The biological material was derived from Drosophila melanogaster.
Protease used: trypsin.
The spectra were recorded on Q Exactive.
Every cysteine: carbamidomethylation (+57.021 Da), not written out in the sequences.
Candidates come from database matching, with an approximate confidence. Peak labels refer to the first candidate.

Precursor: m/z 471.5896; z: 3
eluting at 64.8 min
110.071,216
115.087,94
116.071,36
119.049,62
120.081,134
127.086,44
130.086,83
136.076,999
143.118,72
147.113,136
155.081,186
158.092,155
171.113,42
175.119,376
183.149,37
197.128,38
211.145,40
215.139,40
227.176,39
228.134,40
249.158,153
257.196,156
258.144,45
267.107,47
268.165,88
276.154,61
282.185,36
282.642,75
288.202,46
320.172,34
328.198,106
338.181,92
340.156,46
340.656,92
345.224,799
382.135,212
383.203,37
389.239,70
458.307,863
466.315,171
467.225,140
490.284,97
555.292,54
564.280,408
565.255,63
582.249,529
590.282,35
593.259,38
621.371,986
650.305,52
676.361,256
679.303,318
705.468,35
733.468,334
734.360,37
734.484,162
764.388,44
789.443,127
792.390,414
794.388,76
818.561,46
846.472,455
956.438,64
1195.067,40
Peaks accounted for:
| m/z | ion |
|---|---|
| 175.119 | y1 |
| 288.202 | y2 |
| 345.224 | y3 |
| 458.307 | y4 |
| 621.371 | y5 |
| 338.181 | b3 |
| 467.225 | b4 |
| 582.249 | b5 |
| 679.303 | b6 |
| 340.156 | b6(2+) |
| 792.390 | b7 |
| 158.092 | y1-17 |
| 328.198 | y3-17 |
| 320.172 | b3-18 |
| 764.388 | a7 |
| 143.118 | int IG-28 |
| 171.113 | int IG |
| 183.149 | int PL-28 |
| 211.145 | int PL |
| 267.107 | int HE |
| 382.135 | int HED |
| 110.071 | Imm-H |
| 136.076 | Imm-Y |
Best candidate: SLHEDPLYIGLR
Match probability: 0.99
Modified residues: none | Intensity explained: 61% | Protein's organism: Drosophila melanogaster | Neutral mass: 1411.747 Da